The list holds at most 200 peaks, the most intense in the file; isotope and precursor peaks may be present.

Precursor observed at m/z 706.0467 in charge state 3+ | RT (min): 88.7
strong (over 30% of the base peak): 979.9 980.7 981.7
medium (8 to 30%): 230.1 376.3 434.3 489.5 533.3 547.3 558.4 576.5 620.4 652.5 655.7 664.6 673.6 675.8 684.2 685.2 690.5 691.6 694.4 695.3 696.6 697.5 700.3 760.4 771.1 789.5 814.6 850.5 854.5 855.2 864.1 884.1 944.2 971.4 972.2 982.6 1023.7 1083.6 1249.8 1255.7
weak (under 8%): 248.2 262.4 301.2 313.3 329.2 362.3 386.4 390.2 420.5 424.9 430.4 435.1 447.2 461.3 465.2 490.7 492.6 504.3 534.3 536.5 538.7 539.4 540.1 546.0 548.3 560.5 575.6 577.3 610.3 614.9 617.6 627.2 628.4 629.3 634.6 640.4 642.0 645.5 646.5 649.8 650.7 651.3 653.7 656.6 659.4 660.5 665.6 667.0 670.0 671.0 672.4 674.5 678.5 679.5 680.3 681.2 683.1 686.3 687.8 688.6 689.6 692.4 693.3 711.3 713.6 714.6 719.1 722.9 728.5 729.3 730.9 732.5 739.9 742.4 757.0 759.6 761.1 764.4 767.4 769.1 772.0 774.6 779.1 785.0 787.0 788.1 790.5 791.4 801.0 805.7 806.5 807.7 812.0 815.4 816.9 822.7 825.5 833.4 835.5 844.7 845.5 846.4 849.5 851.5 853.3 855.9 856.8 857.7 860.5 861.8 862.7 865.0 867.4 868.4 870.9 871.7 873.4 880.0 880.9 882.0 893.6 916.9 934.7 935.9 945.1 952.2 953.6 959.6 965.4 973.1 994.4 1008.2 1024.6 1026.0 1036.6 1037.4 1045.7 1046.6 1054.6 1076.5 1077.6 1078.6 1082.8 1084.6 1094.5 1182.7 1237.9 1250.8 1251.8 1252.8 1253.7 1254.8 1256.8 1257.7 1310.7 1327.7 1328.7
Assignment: [+229.1629]-C[+57.0215]GTYRPEYAVNSIK[+229.1629], 0.99
Formula: C88[13C]8H152N22[15N]2O27S; Calculated monoisotopic mass: 2115.1189 Da; Error: -0.3 ppm; Protein's organism: Homo sapiens; Neutral mass: 2115.118 Da; Specificity: one end was not made by the enzyme
Annotated peaks: 376.3 (y1) | 489.5 (y2) | 576.5 (y3) | 690.5 (y4) | 789.5 (y5) | 860.5 (y6) | 1023.7 (y7) | 1249.8 (y9) | 864.1 (y13++) | 390.2 (b1) | 711.3 (b4) | 867.4 (b5) | 434.3 (b5++) | 547.3 (b7++) | 1327.7 (b9) | 664.6 (b9++) | 771.1 (b11++) | 814.6 (b12++) | 558.4 (y3-H2O) | 855.2 (y13-H2O++) | 850.5 (b5-NH3) | 700.3 (precursor-H2O+++) | 577.3 (y3 isotope) | 790.5 (y5 isotope) | 851.5 (b5-NH3 isotope) | 868.4 (b5 isotope) | 1024.6 (y7 isotope) | 1250.8 (y9 isotope)

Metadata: The biological material was derived from Homo sapiens. enzyme=trypsin. Recorded with CID fragmentation (instrument: Orbitrap Fusion). MS2 resolution: low (0.5 m/z tolerance).